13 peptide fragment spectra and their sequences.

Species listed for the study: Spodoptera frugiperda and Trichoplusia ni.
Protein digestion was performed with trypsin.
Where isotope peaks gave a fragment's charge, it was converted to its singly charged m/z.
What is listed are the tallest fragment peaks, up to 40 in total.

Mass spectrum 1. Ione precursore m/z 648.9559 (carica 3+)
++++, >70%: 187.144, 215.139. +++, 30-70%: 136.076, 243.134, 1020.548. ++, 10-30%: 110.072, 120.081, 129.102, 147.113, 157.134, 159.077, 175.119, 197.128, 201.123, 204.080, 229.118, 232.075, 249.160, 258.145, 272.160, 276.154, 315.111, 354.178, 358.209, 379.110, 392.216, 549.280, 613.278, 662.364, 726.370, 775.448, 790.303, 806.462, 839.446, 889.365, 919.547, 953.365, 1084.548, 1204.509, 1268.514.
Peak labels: y(1) 147.11 | y(2) 276.15 | y(6) 790.30 | y(7) 953.37 | y(10) 1268.51 | b(2) 243.13 | y(1)-H2O 129.10 | y(2)-H2O 258.15 | y(7)-CH4SO 889.37 | y(10)-CH4SO 1204.51 | a(2) 215.14 | int. SAI 272.16 | H immonium 110.07 | Y immonium 136.08
Top hit: LESAIYSDLYDM[Oxidation]HDEK (confidence 0.90)
Error: -0.0 ppm
Share of listed intensity explained: 40%
Precursor neutral mass: 1943.846 Da
Stretches of unproven order: L1-E2, S3-Y6, S7-L9, D11-D14

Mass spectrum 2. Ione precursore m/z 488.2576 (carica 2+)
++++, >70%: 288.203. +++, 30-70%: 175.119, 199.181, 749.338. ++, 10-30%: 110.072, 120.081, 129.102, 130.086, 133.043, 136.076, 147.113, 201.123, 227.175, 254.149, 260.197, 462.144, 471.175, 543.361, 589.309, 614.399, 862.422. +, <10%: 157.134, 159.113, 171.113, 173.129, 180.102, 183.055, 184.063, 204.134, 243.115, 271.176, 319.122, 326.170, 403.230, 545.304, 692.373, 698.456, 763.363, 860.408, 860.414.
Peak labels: y(1) 175.12 | y(2) 288.20 | y(3) 403.23 | y(4) 589.31 | y(5) 749.34 | y(6) 862.42 | b(2) 227.18 | y(2)-NH3 271.18 | a(2) 199.18 | int. C[Carbamidomethyl]WD 462.14 | C(cam) immonium 133.04
Top hit: IIC[Carbamidomethyl]WDIR (confidence 0.99)
Error: -0.1 ppm
Share of listed intensity explained: 53%
Source protein: Pre-mRNA-processing factor 17 (LOC118268076, A0A9R0D2S2)
Protein's organism: Spodoptera frugiperda
Precursor neutral mass: 974.501 Da
Stretches of unproven order: none

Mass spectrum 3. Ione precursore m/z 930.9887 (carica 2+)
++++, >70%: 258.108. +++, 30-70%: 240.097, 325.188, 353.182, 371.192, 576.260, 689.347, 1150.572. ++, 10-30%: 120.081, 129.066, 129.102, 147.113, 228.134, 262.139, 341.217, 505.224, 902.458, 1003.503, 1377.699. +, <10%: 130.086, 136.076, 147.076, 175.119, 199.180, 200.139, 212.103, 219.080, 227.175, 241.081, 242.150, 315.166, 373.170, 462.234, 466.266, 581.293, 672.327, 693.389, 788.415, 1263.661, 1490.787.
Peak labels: y(1) 147.11 | y(2) 262.14 | y(4) 505.22 | y(5) 576.26 | y(6) 689.35 | y(7) 788.42 | y(8) 902.46 | y(9) 1003.50 | y(10) 1150.57 | y(11) 1263.66 | y(12) 1377.70 | y(13) 1490.79 | b(2) 258.11 | b(3) 371.19 | y(1)-H2O 129.10 | y(1)-NH3 130.09 | y(3)-H2O 373.17 | b(2)-H2O 240.10 | b(2)-NH3 241.08 | b(3)-H2O 353.18 | b(4)-H2O 466.27 | b(5)-NH3 581.29 | b(6)-H2O 693.39 | int. II-CO 199.18 | int. IN-CO 200.14 | int. II 227.18 | int. IN 228.13 | int. QI 242.15 | int. TNV 315.17 | int. IIN 341.22 | int. FTNV 462.23 | F immonium 120.08
Top hit: EQIINIFTNVLANEDK (confidence 0.99)
Error: -0.0 ppm
Share of listed intensity explained: 87%
Precursor neutral mass: 1859.963 Da
Stretches of unproven order: E1-Q2, N13-E14

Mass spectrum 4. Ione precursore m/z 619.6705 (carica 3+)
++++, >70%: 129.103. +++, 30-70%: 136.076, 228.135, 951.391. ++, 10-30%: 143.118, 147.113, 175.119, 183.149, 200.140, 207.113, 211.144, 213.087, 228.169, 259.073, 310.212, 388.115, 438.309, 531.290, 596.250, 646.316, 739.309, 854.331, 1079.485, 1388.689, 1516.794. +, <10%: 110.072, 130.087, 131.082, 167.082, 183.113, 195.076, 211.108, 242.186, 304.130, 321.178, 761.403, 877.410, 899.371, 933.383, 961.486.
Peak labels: y(1) 147.11 | y(3) 321.18 | y(7) 739.31 | y(8) 854.33 | y(9) 951.39 | y(10) 1079.49 | y(12)^2+ 646.32 | y(13) 1388.69 | y(14) 1516.79 | b(2) 228.14 | y(1)-H2O 129.10 | y(1)-NH3 130.09 | y(9)-H2O 933.38 | b(2)-NH3 211.11 | a(2) 200.14 | int. PIV 310.21 | int. KPIV 438.31
Top hit: LNIKPIVKPDSSDESSK (confidence 0.99)
Error: +0.3 ppm
Share of listed intensity explained: 56%
Precursor neutral mass: 1855.990 Da
Stretches of unproven order: L1-N2, I6-V7, S11-E14

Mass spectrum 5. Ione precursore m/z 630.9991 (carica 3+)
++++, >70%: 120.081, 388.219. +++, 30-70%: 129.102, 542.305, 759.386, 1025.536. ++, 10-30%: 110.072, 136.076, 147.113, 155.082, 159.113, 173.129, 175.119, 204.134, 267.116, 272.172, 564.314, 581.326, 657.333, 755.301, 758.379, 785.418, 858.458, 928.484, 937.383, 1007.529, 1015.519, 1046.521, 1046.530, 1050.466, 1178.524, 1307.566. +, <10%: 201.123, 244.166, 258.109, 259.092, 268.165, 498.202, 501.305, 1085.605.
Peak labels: y(1) 147.11 | y(2) 204.13 | y(4) 388.22 | y(5) 501.31 | y(7) 759.39 | y(8) 858.46 | b(8) 785.42 | y(1)-H2O 129.10 | b(10)-H2O 1015.52 | F immonium 120.08
Top hit: KLEAASGQFTVEEIPSGK (confidence 0.90)
Error: +1.1 ppm
Share of listed intensity explained: 40%
Precursor neutral mass: 1889.975 Da
Stretches of unproven order: K1-Q8, F9-T10, P15-S16

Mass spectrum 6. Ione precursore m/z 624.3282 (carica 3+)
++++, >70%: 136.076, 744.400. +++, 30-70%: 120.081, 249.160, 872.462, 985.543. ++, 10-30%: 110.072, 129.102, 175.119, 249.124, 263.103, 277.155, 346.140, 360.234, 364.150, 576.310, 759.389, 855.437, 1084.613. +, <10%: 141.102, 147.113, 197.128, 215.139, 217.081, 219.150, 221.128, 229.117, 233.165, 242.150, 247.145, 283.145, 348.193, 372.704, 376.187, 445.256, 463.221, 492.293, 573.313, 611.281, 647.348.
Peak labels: y(1) 175.12 | y(3) 360.23 | y(5) 576.31 | y(6) 647.35 | y(7) 744.40 | y(7)^2+ 372.70 | y(8) 872.46 | y(9) 985.54 | y(10) 1084.61 | b(2) 277.16 | y(8)-NH3 855.44 | a(2) 249.16 | int. DT 217.08 | int. FV-CO 219.15 | int. TF-CO 221.13 | int. LQ 242.15 | int. FV 247.15 | int. TF 249.12 | int. FD 263.10 | int. FDT-H2O 346.14 | int. TFV 348.19 | int. FDT 364.15 | int. DTFV 463.22 | F immonium 120.08 | Y immonium 136.08
Top hit: LYFDTFVLQPASEGKR (confidence 0.99)
Error: +0.1 ppm
Share of listed intensity explained: 83%
Precursor neutral mass: 1869.963 Da
Stretches of unproven order: L1-Y2, F3-F6, S12-E13, G14-K15

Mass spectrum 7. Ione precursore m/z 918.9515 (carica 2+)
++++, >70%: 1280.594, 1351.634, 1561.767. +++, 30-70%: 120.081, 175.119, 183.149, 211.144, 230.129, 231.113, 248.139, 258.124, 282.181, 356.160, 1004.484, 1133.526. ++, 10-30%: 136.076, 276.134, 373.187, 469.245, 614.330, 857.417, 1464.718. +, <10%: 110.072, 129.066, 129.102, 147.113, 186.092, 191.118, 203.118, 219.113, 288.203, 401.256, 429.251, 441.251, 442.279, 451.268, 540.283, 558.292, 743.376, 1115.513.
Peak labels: y(1) 175.12 | y(2) 288.20 | y(3) 451.27 | y(4) 614.33 | y(5) 743.38 | y(6) 857.42 | y(7) 1004.48 | y(8) 1133.53 | y(9) 1280.59 | y(10) 1351.63 | y(11) 1464.72 | y(12) 1561.77 | b(2) 276.13 | b(3) 373.19 | y(8)-H2O 1115.51 | b(2)-H2O 258.12 | b(3)-NH3 356.16 | b(4)-NH3 469.25 | b(5)-NH3 540.28 | a(2) 248.14 | int. PL-CO 183.15 | int. AF-CO 191.12 | int. PL 211.14 | int. AF 219.11 | int. PLA 282.18 | int. FPLA 429.25 | int. PLAFE 558.29 | F immonium 120.08 | Y immonium 136.08
Top hit: QFPLAFEFNEYYLR (confidence 0.99)
Error: +0.1 ppm
Share of listed intensity explained: 84%
Precursor neutral mass: 1835.888 Da
Stretches of unproven order: Q1-F2

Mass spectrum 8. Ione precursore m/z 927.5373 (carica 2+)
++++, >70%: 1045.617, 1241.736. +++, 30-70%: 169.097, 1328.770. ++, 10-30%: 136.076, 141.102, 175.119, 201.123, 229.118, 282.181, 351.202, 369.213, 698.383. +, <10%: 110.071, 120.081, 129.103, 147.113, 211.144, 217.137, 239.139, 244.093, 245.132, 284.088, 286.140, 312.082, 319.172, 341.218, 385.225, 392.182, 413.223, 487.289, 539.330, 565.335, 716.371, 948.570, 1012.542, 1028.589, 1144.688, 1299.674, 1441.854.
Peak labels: y(1) 175.12 | y(5) 539.33 | y(9) 948.57 | y(10) 1045.62 | y(11) 1144.69 | y(12) 1241.74 | y(13) 1328.77 | y(14) 1441.85 | b(2) 245.13 | b(4) 413.22 | y(10)-NH3 1028.59 | a(2) 217.14 | a(4) 385.23 | int. PA-CO 141.10 | int. PA 169.10 | int. LS 201.12 | int. LP 211.14 | int. LPA 282.18 | int. PALS 369.21 | int. PALSPV 565.34
Top hit: MLPALSPVPPVVNPAPVR (confidence 0.99)
Error: +0.2 ppm
Share of listed intensity explained: 70%
Source protein: Regulation of nuclear pre-mRNA domain-containing protein 2 (LOC118279210, A0A9R0EYZ7)
Protein's organism: Spodoptera frugiperda
Precursor neutral mass: 1853.060 Da
Stretches of unproven order: M1-L2, P3-A4, P10-N13, P14-V17

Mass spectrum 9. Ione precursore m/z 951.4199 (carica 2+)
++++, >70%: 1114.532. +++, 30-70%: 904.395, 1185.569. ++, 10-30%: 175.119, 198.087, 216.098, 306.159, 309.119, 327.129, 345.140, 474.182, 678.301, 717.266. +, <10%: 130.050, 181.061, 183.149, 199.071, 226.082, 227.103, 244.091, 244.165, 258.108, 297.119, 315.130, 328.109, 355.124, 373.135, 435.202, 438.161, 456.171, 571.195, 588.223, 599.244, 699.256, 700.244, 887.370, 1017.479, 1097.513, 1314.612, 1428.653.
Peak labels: y(1) 175.12 | y(2) 306.16 | y(3) 435.20 | y(5) 678.30 | y(7) 904.40 | y(8) 1017.48 | y(9) 1114.53 | y(10) 1185.57 | y(11) 1314.61 | y(12) 1428.65 | b(1) 130.05 | b(3) 345.14 | b(4) 474.18 | b(5) 588.22 | b(6) 717.27 | y(7)-NH3 887.37 | y(9)-NH3 1097.51 | b(2)-H2O 199.07 | b(3)-H2O 327.13 | b(3)-NH3 328.11 | b(4)-H2O 456.17 | b(5)-NH3 571.20 | b(6)-H2O 699.26 | b(6)-NH3 700.24 | int. SQ-H2O 198.09 | int. SQ 216.10 | int. EN-H2O 226.08 | int. PE 227.10 | int. EN 244.09 | int. QE 258.11 | int. NEA-H2O 297.12 | int. NEA 315.13 | int. ENE-H2O 355.12 | int. ENE 373.14 | int. PEGWE 599.24
Top hit: [Acetyl]-SSQENEAPLPEGWEMR (confidence 0.99)
Error: -0.5 ppm
Share of listed intensity explained: 94%
Source protein: Peptidyl-prolyl cis-trans isomerase (LOC118278058, A0A2H1V2T2)
Protein's organism: Spodoptera frugiperda
Precursor neutral mass: 1900.825 Da
Stretches of unproven order: S2-Q3, P10-E11, G12-W13

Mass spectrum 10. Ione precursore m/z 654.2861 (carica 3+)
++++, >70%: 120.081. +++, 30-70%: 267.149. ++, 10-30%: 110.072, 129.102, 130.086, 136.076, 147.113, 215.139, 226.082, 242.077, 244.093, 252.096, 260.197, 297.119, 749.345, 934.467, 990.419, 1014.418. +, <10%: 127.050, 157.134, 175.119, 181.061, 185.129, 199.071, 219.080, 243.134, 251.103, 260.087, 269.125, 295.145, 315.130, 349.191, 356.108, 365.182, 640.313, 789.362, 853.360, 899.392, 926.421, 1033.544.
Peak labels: y(1) 147.11 | y(2) 260.20 | y(7) 853.36 | y(8) 990.42 | b(2) 244.09 | b(3) 315.13 | y(1)-H2O 129.10 | y(1)-NH3 130.09 | y(7)-CH4SO 789.36 | y(8)-CH4SO 926.42 | b(2)-H2O 226.08 | b(3)-H2O 297.12 | H immonium 110.07
Top hit: ENALEEDAVHDTM[Oxidation]DDLK (confidence 0.90)
Error: -0.2 ppm
Share of listed intensity explained: 33%
Precursor neutral mass: 1959.836 Da
Stretches of unproven order: E1-N2, L4-V9, D11-D15

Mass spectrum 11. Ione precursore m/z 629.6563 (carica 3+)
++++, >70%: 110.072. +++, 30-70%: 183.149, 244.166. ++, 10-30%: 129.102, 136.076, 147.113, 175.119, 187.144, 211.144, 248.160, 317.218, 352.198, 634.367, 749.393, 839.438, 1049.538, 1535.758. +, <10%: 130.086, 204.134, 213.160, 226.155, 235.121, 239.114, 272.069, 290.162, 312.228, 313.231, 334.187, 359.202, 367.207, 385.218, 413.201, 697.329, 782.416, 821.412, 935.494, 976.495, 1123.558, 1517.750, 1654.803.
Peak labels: y(1) 147.11 | y(2) 248.16 | y(3) 385.22 | y(7) 782.42 | y(8) 839.44 | y(9) 976.50 | y(10) 1123.56 | y(14) 1535.76 | b(3) 352.20 | y(1)-H2O 129.10 | y(1)-NH3 130.09 | y(3)-H2O 367.21 | y(14)-H2O 1517.75 | y(15)-H2O 1654.80 | b(3)-H2O 334.19 | a(2) 187.14 | int. PL-CO 183.15 | int. PL 211.14 | int. HP 235.12 | int. HT 239.11 | int. PLSD 413.20 | int. PLSDFH 697.33 | H immonium 110.07
Top hit: TLHPLSDFHGPNSVHTK (confidence 0.99)
Error: +1.9 ppm
Share of listed intensity explained: 68%
Precursor neutral mass: 1885.947 Da
Stretches of unproven order: T1-H3, P4-D7, P11-V14

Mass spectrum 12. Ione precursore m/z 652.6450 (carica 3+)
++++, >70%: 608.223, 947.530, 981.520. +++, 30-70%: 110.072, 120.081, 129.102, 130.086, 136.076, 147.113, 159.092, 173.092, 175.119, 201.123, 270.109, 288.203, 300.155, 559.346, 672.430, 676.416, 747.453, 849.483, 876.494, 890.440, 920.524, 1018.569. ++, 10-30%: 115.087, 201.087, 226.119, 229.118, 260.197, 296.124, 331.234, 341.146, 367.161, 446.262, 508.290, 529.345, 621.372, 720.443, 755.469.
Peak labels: y(1) 147.11 | y(2) 260.20 | y(3) 331.23 | y(4) 446.26 | y(5) 559.35 | y(6) 672.43 | b(2) 201.09 | y(1)-H2O 129.10 | y(1)-NH3 130.09 | y(7)-CH4SO 755.47 | b(6)-H2O 608.22 | a(2) 173.09 | int. LDA 300.16 | H immonium 110.07
Top hit: EAGAHC[Carbamidomethyl]PLDGEM[Oxidation]LLDALK (confidence 0.90)
Error: +0.2 ppm
Share of listed intensity explained: 36%
Precursor neutral mass: 1954.913 Da
Stretches of unproven order: E1-A2, G3-M12

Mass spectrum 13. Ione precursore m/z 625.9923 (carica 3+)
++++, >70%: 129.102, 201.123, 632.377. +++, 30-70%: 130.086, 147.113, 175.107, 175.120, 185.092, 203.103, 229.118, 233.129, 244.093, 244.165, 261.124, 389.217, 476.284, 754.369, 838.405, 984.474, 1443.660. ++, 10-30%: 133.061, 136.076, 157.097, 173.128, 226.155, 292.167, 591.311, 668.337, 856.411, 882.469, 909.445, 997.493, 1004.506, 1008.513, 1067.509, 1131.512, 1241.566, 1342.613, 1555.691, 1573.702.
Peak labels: y(1) 147.11 | y(2) 244.17 | y(5) 632.38 | b(2) 229.12 | b(6) 668.34 | b(8) 856.41 | b(9) 984.47 | b(10) 1131.51 | y(1)-H2O 129.10 | y(1)-NH3 130.09 | y(2)-H2O 226.16 | b(8)-H2O 838.41 | b(10)-CH4SO 1067.51 | a(2) 201.12 | int. PYK 389.22 | Y immonium 136.08
Top hit: DIARPDTSQM[Oxidation]IPYKPK (confidence 0.99)
Error: -0.5 ppm
Share of listed intensity explained: 48%
Precursor neutral mass: 1874.955 Da
Stretches of unproven order: D1-I2, A3-D6, T7-S8, P12-K14